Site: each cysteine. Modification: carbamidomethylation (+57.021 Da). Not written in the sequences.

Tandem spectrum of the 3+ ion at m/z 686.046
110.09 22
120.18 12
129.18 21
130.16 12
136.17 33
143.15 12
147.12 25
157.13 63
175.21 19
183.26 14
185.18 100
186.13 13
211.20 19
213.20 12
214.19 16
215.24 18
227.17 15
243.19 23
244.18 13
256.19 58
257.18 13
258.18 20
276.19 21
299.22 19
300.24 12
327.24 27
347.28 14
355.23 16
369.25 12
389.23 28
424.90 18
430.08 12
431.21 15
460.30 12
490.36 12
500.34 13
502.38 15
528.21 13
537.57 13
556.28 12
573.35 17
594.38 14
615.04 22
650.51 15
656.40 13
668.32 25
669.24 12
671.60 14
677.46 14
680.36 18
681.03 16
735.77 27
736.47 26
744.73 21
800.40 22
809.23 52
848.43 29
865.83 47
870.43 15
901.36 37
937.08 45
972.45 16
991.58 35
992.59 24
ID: LAAALEQGSSHPLAHAILEK - 99%
Elemental formula: C91H150N26O28
Measured neutral mass: 2055.116 Da
Order not shown by the fragments: L1-A2, Q7-H11, P12-H15
Peak labels:
110.09 22 imm(H)
120.18 12 unassigned
129.18 21 unassigned
130.16 12 unassigned
136.17 33 unassigned
143.15 12 unassigned
147.12 25 y1
157.13 63 a2
175.21 19 unassigned
183.26 14 unassigned
185.18 100 b2
186.13 13 unassigned
211.20 19 unassigned
213.20 12 unassigned
214.19 16 unassigned
215.24 18 unassigned
227.17 15 unassigned
243.19 23 unassigned
244.18 13 unassigned
256.19 58 b3
257.18 13 unassigned
258.18 20 y2-H2O
276.19 21 y2
299.22 19 a4
300.24 12 unassigned
327.24 27 b4
347.28 14 unassigned
355.23 16 unassigned
369.25 12 unassigned
389.23 28 y3
424.90 18 unassigned
430.08 12 unassigned
431.21 15 unassigned
460.30 12 unassigned
490.36 12 unassigned
500.34 13 unassigned
502.38 15 y4
528.21 13 unassigned
537.57 13 unassigned
556.28 12 unassigned
573.35 17 y5
594.38 14 unassigned
615.04 22 unassigned
650.51 15 unassigned
656.40 13 unassigned
668.32 25 unassigned
669.24 12 unassigned
671.60 14 unassigned
677.46 14 unassigned
680.36 18 unassigned
681.03 16 unassigned
735.77 27 unassigned
736.47 26 b8-H2O
744.73 21 y14^2
800.40 22 unassigned
809.23 52 y15^2
848.43 29 unassigned
865.83 47 y16^2
870.43 15 unassigned
901.36 37 y17^2
937.08 45 unassigned
972.45 16 unassigned
991.58 35 y9
992.59 24 y9 isotope

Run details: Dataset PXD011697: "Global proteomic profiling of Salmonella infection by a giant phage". Organism of origin: Salmonella phage SPN3US. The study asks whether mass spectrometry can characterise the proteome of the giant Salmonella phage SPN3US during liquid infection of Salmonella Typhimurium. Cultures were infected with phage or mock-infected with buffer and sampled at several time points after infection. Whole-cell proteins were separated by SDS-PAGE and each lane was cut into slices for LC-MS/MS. The sample: material: cells; medium: M9CA medium with glucose. Proteins were digested with trypsin. The spectra were recorded on Orbitrap Fusion Lumos. The fragment scans are low resolution (about ±0.5 m/z).